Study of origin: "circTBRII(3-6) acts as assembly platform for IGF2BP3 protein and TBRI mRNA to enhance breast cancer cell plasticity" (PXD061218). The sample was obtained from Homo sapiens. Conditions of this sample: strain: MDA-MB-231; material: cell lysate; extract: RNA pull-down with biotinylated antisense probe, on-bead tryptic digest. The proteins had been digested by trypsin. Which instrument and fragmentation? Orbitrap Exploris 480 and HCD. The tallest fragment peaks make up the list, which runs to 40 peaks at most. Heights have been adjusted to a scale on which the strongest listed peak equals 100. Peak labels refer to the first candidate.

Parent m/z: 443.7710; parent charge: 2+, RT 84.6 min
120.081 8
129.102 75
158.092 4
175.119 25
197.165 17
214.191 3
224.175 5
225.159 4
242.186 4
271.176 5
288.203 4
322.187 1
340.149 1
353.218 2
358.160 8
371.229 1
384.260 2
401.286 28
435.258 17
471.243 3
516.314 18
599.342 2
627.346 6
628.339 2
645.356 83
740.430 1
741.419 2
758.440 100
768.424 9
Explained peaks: 175.119 -> y1+; 288.203 -> y2+; 401.286 -> y3+; 516.314 -> y4+; 645.356 -> y5+; 758.440 -> y6+; 242.186 -> b2+; 371.229 -> b3+; 599.342 -> b5+; 158.092 -> y1-NH3+; 271.176 -> y2-NH3+; 384.260 -> y3-NH3+; 627.346 -> y5-H2O+; 740.430 -> y6-H2O+; 741.419 -> y6-NH3+; 224.175 -> b2-H2O+; 225.159 -> b2-NH3+; 353.218 -> b3-H2O+; 214.191 -> a2+; 435.258 -> p-NH3++; 340.149 -> internal LED-H2O; 358.160 -> internal LED; 471.243 -> internal LEDL
Interpretation: KLEDLLR
Confidence in the match: 0.99
Modifications: none | Chemical formula: C39H71N11O12 | Calculated mass: 885.5284 Da | Mass error: -1.0 ppm | Backbone bonds with an ion: 6 of 6 | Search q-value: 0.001 | Taxon: Homo sapiens | Measured neutral mass: 885.527 Da | Specificity: one end was not made by the enzyme | Stretches of unproven order: none